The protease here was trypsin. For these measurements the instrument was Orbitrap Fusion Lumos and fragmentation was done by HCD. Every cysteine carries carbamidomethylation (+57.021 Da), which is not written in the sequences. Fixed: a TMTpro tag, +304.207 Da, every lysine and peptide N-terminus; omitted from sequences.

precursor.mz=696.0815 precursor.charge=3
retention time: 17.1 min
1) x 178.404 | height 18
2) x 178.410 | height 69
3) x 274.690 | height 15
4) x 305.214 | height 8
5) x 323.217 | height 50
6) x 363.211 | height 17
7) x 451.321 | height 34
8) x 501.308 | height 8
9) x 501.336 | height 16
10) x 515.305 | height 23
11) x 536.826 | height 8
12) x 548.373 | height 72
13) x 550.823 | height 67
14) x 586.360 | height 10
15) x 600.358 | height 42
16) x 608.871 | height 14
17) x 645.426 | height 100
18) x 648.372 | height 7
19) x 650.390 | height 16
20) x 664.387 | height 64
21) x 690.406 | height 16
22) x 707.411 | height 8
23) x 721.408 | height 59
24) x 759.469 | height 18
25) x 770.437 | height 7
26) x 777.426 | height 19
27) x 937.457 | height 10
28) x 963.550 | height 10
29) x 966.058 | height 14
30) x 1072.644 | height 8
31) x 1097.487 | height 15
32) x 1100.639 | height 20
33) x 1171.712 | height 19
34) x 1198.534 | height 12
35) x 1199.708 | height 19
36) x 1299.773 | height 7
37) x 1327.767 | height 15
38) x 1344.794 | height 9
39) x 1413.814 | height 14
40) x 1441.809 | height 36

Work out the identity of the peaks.
451.32 (y1), 548.37 (y2), 274.69 (y2++), 645.43 (y3), 323.22 (y3++), 759.47 (y4), 515.31 (b6++), 1100.64 (b7), 550.82 (b7++), 1199.71 (b8), 600.36 (b8++), 1327.77 (b9), 664.39 (b9++), 1441.81 (b10), 721.41 (b10++), 1072.64 (a7), 1171.71 (a8), 1299.77 (a9), 1413.81 (a10), 690.41 (p-NH3+++), 305.21 (tag ion)

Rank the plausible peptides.
1) REPQTLAVQNPPK: very high, 99%

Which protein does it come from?
Glutamate-rich protein 1 (ERICH1, Q86X53), residues 28 to 40.

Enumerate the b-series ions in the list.
b6, b7, b8, b9 and b10.

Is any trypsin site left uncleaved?
1 missed, following R1.